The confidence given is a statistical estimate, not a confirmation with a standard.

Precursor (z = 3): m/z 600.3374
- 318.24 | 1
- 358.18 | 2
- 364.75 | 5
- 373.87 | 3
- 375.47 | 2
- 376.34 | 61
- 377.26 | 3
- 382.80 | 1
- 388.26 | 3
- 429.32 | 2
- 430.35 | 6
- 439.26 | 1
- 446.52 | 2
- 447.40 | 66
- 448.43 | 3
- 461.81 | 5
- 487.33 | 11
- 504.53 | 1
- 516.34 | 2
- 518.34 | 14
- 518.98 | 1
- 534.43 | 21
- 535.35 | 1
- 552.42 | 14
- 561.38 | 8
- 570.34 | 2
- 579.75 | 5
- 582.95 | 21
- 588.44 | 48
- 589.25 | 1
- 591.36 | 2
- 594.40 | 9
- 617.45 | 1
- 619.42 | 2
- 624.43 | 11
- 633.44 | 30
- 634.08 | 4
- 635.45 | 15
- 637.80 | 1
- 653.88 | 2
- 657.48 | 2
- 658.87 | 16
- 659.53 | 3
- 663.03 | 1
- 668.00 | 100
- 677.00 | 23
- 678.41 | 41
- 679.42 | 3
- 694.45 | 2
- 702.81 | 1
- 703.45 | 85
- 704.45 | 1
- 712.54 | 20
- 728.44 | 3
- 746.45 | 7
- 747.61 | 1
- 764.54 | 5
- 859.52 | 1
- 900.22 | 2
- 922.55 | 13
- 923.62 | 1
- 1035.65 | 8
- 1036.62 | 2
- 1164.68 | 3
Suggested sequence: (tmt)-EYGVPFLETSAK(tmt)
Reliability: very high, 99%
Calculated monoisotopic mass: 1797.9918 Da | Precursor error: -0.8 ppm | Backbone bonds with an ion: 7 of 11 | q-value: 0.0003 | Taxon: Homo sapiens | Observed mass: 1797.990 Da | Order taken from the database: E1-V4, P5-F6
Peak identities: 376.34 [y1] | 447.40 [y2] | 534.43 [y3] | 635.45 [y4] | 764.54 [y5] | 678.41 [b4] | 922.55 [b6] | 461.81 [b6^2] | 1035.65 [b7] | 518.34 [b7^2] | 1164.68 [b8] | 582.95 [b8^2] | 633.44 [b9^2] | 677.00 [b10^2] | 516.34 [y3-H2O] | 746.45 [y5-H2O] | 552.42 [y8-H2O^2] | 624.43 [b9-H2O^2] | 668.00 [b10-H2O^2] | 703.45 [b11-H2O^2] | 561.38 [y8^2 or b3-H2O] | 594.40 [p-H2O^3] | 377.26 [y1 isotope] | 448.43 [y2 isotope] | 535.35 [y3 isotope] | 679.42 [b4 isotope] | 747.61 [y5-H2O isotope] | 923.62 [b6 isotope] | 1036.62 [b7 isotope]

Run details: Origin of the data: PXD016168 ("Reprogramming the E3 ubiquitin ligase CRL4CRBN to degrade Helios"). Sampled organism(s): Homo sapiens. Sample conditions: run type: fraction series; strain: Jurkat; material: cells; health: T-cell acute lymphoblastic leukemia cell line; time: 4 hours; tmt channels: vehicle (DMSO) x3, ALV1 1 µM, ALV2 1 µM; fraction: 13. The protein sample was treated with trypsin for digestion. Acquired on Orbitrap Fusion Lumos with CID. Low-resolution MS/MS; allow 0.5 m/z on fragment masses.